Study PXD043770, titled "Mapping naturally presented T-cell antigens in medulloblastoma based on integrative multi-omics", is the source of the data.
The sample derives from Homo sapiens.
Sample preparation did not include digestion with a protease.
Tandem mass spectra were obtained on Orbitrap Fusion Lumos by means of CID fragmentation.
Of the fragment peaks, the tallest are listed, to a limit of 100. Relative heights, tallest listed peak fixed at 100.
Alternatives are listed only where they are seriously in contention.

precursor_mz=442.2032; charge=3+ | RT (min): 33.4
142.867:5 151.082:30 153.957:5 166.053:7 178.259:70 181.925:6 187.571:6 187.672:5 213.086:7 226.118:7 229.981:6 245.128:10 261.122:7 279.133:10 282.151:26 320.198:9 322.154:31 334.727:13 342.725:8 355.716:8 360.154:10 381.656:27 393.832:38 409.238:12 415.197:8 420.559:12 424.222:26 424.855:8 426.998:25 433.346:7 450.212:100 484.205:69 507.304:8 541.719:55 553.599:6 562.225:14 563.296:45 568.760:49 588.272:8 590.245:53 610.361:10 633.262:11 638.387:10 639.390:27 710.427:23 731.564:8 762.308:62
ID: HPDPDAELQRM(ox)
Reliability: very strong, 99%
Modifications: oxidation on M11
Monoisotopic mass: 1323.5877 Da
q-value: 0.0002
Stretches of unproven order: H1-D5
Ions assigned:
y1: 166.053
y4(2+): 282.151
y2: 322.154
b7(2+): 381.656
y3: 450.212
b5: 562.225
y4: 563.296
b6: 633.262
b7: 762.308